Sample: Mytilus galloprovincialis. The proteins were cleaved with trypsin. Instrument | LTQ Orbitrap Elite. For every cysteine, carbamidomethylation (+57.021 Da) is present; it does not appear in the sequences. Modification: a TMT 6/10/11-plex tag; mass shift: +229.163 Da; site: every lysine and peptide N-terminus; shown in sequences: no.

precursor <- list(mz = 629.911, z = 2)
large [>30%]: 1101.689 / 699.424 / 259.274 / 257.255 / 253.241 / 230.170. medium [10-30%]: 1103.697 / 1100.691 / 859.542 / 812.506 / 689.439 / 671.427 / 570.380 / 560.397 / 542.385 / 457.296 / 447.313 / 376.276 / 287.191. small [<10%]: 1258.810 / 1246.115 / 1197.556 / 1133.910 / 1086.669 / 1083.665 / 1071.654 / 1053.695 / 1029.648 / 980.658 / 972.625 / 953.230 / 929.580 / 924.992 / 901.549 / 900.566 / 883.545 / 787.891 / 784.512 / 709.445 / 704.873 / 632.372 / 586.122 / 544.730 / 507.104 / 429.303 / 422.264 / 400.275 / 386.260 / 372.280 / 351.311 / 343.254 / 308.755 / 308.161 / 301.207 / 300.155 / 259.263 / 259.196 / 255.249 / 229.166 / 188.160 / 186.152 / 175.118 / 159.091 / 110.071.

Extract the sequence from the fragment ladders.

Precursor m/z 629.911 at 2+ works out to 1257.807 Da neutral mass.

Start at 19.018 (water plus a proton) and follow the y series from the C-terminus:
y1 376.276: +357.258 = K(+229.16)
y2 447.313: +71.037 = A
y3 560.397: +113.084 = L/I
y4 689.439: +129.042 = E
y6 859.542: +170.103 = maybe A + V, or G + L/I; order not shown
y7 972.625: +113.083 = L/I
From the last y ion up to MH+: 286.19 = G with the terminal +229.16

b series, read from the N-terminus, beginning at a proton (1.007):
b1 287.191: +286.184 = G with the terminal +229.16
b2 400.275: +113.084 = L/I
b3 457.296: +57.021 = G
b4 570.380: +113.084 = L/I
b5 699.424: +129.044 = E
b6 812.506: +113.082 = L/I
b7 883.545: +71.039 = A
Last b ion to whole peptide (MH+, less water): 357.26 = K(+229.16)

The spectrum matches GLGIEIAK, whose calculated mass is 1257.806 Da. Telling L from I takes more than these masses.

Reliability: confident, 99%
Explained peaks:
m/z 230.17: whole tag
m/z 259.20: a1
m/z 287.19: b1
m/z 300.16: int GIE
m/z 372.28: a2
m/z 376.28: y1
m/z 400.28: b2
m/z 429.30: a3
m/z 447.31: y2
m/z 457.30: b3
m/z 542.39: y3-H2O
m/z 560.40: y3
m/z 570.38: b4
m/z 671.43: y4-H2O
m/z 689.44: y4
m/z 699.42: b5
m/z 784.51: y5-H2O
m/z 812.51: b6
m/z 859.54: y6
m/z 883.55: b7
m/z 972.63: y7
m/z 1258.81: precursor